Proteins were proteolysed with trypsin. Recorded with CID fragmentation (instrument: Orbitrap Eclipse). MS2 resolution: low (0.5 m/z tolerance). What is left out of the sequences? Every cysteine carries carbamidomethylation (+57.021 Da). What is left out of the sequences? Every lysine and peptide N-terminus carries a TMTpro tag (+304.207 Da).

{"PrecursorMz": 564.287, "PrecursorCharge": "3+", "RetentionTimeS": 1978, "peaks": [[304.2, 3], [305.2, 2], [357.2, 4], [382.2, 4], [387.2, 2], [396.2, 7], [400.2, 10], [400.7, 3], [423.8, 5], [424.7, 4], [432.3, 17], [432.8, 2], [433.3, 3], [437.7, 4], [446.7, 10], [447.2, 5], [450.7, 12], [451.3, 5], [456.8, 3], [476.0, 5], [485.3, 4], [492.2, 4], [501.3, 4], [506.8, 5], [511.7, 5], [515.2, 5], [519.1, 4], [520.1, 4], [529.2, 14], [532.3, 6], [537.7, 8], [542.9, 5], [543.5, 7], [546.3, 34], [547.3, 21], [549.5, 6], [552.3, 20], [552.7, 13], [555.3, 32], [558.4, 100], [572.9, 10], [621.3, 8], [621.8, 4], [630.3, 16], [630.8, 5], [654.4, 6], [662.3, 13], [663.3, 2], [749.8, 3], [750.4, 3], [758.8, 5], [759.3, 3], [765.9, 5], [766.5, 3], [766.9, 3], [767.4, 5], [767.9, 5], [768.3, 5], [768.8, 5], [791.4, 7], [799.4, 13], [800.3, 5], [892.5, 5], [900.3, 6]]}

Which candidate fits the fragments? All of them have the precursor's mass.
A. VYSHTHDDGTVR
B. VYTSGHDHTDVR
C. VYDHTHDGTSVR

Choice A (VYSHTHDDGTVR). The counts of b and y ions that match are 17 for A, 3 for B and 3 for C.

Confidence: secure
Matched peaks: y3-H2O = 357.2; y7²⁺ = 400.2; y4 = 432.3; b5²⁺ = 446.7; y8²⁺ = 450.7; b6²⁺ = 515.2; y5-H2O = 529.2; y5 = 547.3; parent-H2O³⁺ = 558.4; b7²⁺ = 572.9; b8-H2O²⁺ = 621.3; b8²⁺ = 630.3; b3 = 654.4; y6 = 662.3; y6 isotope = 663.3; b4 = 791.4; y7 = 799.4; y7 isotope = 800.3; b5 = 892.5; y8 = 900.3